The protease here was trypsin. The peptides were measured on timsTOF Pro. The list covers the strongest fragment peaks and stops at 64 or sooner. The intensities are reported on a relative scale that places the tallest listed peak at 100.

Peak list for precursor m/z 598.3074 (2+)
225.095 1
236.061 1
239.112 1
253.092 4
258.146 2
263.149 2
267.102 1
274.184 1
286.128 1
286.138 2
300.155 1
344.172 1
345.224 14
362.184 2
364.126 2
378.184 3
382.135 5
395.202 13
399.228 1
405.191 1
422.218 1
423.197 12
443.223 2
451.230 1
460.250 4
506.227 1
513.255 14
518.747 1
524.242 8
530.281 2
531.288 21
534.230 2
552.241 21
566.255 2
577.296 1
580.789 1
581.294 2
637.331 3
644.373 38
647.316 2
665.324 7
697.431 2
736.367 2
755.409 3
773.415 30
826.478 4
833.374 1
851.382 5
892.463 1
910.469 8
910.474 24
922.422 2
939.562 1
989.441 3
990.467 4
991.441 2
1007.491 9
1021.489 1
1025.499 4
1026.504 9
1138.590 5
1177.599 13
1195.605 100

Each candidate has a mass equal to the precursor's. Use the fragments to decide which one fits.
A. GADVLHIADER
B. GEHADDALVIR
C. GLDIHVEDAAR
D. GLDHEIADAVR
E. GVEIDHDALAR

GLDHEIADAVR, choice D. Match counts for b and y ions: 3 for A, 2 for B, 7 for C, 18 for D and 5 for E.

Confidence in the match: 0.99
Peaks accounted for:
internal DH	253.092
a3	258.146
y2	274.184
b3	286.138
internal IAD	300.155
y3	345.224
internal DHE-H2O	364.126
internal DHE	382.135
a4	395.202
b4-H2O	405.191
b4	423.197
y4-NH3	443.223
internal HEIA	451.230
y4	460.250
y9++	513.255
a5	524.242
y5	531.288
b5-H2O	534.230
b5	552.241
a6	637.331
y6	644.373
b6-H2O	647.316
b6	665.324
b7	736.367
y7-H2O	755.409
y7	773.415
b8-H2O	833.374
b8	851.382
y8-H2O	892.463
y8	910.474
b9	922.422
y9-H2O	1007.491
b10	1021.489
y9	1025.499
y10	1138.590
precursor	1195.605